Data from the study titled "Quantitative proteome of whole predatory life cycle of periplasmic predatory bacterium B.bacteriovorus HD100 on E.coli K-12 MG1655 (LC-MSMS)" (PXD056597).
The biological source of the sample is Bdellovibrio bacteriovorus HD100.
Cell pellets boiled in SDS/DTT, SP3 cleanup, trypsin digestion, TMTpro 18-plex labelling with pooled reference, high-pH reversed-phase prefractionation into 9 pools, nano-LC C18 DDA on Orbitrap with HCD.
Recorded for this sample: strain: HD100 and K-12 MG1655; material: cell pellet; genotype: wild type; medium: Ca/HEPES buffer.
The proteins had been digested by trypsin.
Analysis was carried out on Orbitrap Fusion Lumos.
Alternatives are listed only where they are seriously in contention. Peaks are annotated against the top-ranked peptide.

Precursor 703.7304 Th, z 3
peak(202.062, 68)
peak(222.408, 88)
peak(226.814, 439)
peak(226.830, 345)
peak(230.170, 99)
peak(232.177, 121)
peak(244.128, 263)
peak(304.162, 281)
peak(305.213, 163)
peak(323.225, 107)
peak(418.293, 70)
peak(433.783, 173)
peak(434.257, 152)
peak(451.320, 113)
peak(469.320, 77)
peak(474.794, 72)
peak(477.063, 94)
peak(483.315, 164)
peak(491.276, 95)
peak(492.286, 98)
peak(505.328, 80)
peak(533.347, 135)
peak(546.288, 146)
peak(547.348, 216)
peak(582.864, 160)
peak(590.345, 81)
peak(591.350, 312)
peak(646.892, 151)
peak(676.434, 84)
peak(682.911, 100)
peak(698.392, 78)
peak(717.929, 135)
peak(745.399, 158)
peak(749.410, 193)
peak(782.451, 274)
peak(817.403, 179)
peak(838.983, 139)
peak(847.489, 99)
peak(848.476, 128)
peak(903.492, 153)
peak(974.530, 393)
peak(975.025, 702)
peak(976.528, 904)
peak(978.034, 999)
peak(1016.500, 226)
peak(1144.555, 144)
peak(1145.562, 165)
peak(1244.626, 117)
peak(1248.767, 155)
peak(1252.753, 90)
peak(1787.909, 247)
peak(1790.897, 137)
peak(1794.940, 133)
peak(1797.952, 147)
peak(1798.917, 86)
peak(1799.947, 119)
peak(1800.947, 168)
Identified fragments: 304.162 [y_2 +ER] | 546.288 [y_4 +LE] | 817.403 [y_7 +AAE] | 1016.500 [y_9 +AQ] | 1144.555 [y_10 +Q] | 434.257 [b_1 +[TMTpro]-E] | 433.783 [b_2^2 +K[TMTpro]] | 483.315 [b_3^2 +V] | 547.348 [b_4^2 +Q] | 582.864 [b_5^2 +A] | 646.892 [b_6^2 +Q] | 717.929 [b_8^2 +AA] | 782.451 [b_9^2 +E] | 838.983 [b_10^2 +L] | 305.213 [tag ion] | 1145.562 [y_10 M+1]
Candidate: [TMTpro]-EK[TMTpro]VQAQAAELEER
P(correct): 0.99
Modifications: a TMTpro tag on the N-terminus and a TMTpro tag on K2
Molecular formula: C78[13C]14H155N21[15N]4O30
Mass error: -1.4 ppm
Explained intensity: 26%
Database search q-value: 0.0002
Source protein: Small ribosomal subunit protein uS5 (rpsE, Q6MJ29)
Order not shown by the fragments: E12-R13